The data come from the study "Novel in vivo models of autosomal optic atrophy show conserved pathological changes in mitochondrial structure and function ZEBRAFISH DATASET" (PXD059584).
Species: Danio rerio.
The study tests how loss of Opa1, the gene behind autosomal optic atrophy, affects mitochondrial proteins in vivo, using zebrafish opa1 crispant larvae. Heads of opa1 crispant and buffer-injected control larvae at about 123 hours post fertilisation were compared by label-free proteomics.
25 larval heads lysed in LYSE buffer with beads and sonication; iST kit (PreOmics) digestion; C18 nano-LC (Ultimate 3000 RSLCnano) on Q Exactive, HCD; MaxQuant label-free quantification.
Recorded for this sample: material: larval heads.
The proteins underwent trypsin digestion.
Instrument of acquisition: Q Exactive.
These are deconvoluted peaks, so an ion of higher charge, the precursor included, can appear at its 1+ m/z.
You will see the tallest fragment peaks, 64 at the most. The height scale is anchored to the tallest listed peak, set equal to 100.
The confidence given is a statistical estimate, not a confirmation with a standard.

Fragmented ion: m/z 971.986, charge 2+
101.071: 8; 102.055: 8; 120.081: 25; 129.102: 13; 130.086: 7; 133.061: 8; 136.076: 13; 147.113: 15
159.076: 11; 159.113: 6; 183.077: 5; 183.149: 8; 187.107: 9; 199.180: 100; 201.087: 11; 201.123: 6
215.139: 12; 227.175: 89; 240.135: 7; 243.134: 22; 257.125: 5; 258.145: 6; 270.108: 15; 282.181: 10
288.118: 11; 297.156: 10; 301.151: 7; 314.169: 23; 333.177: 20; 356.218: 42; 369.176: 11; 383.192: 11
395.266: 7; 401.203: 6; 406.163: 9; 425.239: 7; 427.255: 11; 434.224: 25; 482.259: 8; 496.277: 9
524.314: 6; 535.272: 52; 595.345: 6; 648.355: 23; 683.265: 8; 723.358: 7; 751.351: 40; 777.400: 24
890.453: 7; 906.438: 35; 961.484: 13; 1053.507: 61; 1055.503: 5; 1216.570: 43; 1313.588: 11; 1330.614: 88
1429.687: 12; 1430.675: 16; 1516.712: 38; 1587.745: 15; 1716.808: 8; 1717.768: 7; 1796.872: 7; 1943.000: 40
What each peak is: 147.11 = y_1 | 333.18 = y_3 | 434.22 = y_4 | 535.27 = y_5 | 648.36 = y_6 | 777.40 = y_7 | 906.44 = y_8 | 1053.51 = y_9 | 1216.57 = y_10 | 1330.61 = y_11 | 1429.69 = y_12 | 1516.71 = y_13 | 1587.75 = y_14 | 1716.81 = y_15 | 227.18 = b_2 | 356.22 = b_3 | 427.26 = b_4 | 890.45 = b_8 | 1796.87 = b_16 | 129.10 = y_1-H2O | 130.09 = y_1-NH3 | 258.15 = y_2-H2O | 1313.59 = y_11-NH3 | 496.28 = b_5-H2O | 595.35 = b_6-H2O | 199.18 = a_2 | 159.08 = internal AS | 159.11 = internal SV-CO | 183.08 = internal EA-H2O | 187.11 = internal SV | 201.09 = internal EA | 215.14 = internal IT | 243.13 = internal LE | 270.11 = internal EAS-H2O | 288.12 = internal EAS | 301.15 = internal SVN | 314.17 = internal LEA | 401.20 = internal LEAS | 406.16 = internal FEE | 102.06 = immonium E | 120.08 = immonium F | 136.08 = immonium Y
Leading candidate: LLEASVNYFEEITTGEK, high, 99%
Formula: C87H135N19O31; Explained intensity: 80%; Backbone bonds with an ion: 14 of 16; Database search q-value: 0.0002; From protein: Apolipoprotein Bb, tandem duplicate 1 isoform X1 (apobb.1, A0A8M2B7H0); Location: 1372-1388; Observed mass: 1941.957 Da; Residues the ladder does not order: G15-E16